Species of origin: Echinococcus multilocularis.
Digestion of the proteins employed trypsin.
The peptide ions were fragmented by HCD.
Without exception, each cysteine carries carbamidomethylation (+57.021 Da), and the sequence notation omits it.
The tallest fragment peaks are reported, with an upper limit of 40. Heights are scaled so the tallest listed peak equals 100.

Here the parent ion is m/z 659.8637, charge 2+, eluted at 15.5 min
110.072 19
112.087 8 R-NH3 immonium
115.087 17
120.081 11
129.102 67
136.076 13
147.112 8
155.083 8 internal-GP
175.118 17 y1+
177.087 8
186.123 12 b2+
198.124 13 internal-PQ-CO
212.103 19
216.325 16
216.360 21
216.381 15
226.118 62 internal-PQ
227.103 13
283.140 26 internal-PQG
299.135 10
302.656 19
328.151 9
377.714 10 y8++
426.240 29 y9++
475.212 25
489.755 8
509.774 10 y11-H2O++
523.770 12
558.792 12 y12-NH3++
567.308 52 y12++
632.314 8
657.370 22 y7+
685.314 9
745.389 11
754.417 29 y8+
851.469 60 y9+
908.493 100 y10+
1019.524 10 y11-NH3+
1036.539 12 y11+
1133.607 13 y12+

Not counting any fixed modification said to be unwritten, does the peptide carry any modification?
No, nothing to report.

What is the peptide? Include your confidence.
GKPQGPPPGATVGR (confidence 0.99)

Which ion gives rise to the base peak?
The peak at m/z 908.493 is y10+: the last 10 residues (GPPPGATVGR), charge 1+.

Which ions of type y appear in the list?
y1, y7, y8, y9, y10, y11 and y12.